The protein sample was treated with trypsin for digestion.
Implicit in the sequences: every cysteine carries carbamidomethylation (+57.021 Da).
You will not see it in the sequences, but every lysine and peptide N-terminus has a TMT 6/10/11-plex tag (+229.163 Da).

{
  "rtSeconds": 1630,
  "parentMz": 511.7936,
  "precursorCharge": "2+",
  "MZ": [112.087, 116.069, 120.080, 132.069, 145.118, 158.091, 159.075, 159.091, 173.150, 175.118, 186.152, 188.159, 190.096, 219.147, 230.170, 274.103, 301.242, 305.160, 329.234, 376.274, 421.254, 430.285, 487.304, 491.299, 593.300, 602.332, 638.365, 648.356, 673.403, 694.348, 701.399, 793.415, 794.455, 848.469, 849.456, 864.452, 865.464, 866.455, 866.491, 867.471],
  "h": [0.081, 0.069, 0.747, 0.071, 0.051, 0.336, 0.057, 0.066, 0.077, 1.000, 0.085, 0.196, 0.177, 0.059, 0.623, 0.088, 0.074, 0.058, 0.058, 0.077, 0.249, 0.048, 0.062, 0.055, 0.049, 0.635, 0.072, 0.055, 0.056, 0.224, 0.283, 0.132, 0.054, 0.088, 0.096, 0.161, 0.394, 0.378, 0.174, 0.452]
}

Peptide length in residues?
It has 7 residues.

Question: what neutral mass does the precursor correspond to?
Neutral mass = 2 × (m/z − 1.00728) = 1021.573 Da.

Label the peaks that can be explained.
| m/z | ion |
|---|---|
| 175.12 | y1 |
| 421.25 | y3 |
| 593.30 | y5 |
| 694.35 | y6 |
| 329.23 | b1 |
| 430.29 | b2 |
| 487.30 | b3 |
| 602.33 | b4 |
| 701.40 | b5 |
| 848.47 | b6 |
| 158.09 | y1-17 |
| 305.16 | y2-17 |
| 301.24 | a1 |
| 673.40 | a5 |
| 159.08 | internal-TG |
| 274.10 | internal-TGD |
| 112.09 | R-17 immonium |
| 120.08 | F immonium |
| 230.17 | intact tag |

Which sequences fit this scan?
VTGDVFR
Confidence: firm, 99%

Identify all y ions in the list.
y1, y3, y5 and y6.

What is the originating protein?
Transmembrane 9 superfamily member (HaLaN_16292, A0A699ZC85, Haematococcus lacustris), residues 278 to 284 (shared; other genes: 2).

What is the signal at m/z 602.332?
That peak, m/z 602.332, is b4: the first 4 residues (VTGD), charge 1+.